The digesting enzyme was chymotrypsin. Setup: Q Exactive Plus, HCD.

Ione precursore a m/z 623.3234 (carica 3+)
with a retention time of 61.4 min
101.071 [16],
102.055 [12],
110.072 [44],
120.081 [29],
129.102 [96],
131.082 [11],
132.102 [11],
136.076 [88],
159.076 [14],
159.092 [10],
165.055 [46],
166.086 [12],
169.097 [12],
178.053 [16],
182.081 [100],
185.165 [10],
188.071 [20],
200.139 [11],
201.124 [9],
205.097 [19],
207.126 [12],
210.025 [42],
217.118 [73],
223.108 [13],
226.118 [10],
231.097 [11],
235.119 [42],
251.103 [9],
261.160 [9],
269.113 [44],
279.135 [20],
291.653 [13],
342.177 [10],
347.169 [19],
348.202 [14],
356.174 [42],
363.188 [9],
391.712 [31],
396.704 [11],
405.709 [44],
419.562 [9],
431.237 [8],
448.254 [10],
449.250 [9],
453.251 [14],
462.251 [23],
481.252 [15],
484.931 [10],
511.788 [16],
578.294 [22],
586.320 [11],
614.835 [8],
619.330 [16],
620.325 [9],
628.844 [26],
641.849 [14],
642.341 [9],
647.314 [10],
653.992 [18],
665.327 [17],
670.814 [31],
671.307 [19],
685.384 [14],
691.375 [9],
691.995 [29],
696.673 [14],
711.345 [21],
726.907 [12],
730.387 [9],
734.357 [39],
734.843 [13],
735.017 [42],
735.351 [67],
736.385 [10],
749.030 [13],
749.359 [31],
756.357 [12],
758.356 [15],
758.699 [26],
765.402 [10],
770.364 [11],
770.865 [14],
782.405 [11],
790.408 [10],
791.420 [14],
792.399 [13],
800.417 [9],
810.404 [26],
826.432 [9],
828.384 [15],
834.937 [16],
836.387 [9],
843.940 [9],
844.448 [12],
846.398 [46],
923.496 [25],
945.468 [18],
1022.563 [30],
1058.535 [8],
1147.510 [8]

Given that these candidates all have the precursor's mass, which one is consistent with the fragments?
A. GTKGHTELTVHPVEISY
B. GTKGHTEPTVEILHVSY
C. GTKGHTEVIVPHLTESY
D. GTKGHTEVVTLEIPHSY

Option: C; peptide: GTKGHTEVIVPHLTESY. Matching b and y ions: 9 for A, 9 for B, 18 for C and 12 for D.

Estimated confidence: high
Peaks accounted for: 102.055 [imm E], 110.072 [imm H], 131.082 [a2], 136.076 [imm Y], 159.076 [b2], 182.081 [y1], 207.126 [int(PH-CO)], 231.097 [int(TE)], 235.119 [int(PH)], 251.103 [y2-H2O], 269.113 [y2], 291.653 [b6²⁺], 347.169 [b7-H2O²⁺], 348.202 [int(PHL)], 356.174 [b7²⁺], 396.704 [b8-H2O²⁺], 405.709 [b8²⁺], 449.250 [int(PHLT)], 462.251 [b9²⁺], 481.252 [b5], 511.788 [b10²⁺], 578.294 [int(PHLTE)], 620.325 [b12-NH3²⁺], 628.844 [b12²⁺], 665.327 [int(PHLTES)], 685.384 [b13²⁺], 711.345 [b7], 726.907 [b14-H2O²⁺], 791.420 [b15-H2O²⁺], 792.399 [b8-H2O], 810.404 [b8], 828.384 [y7-H2O], 834.937 [b16-H2O²⁺], 843.940 [b16²⁺], 844.448 [b16²⁺ iso1], 846.398 [y7], 923.496 [b9], 945.468 [y8], 1022.563 [b10]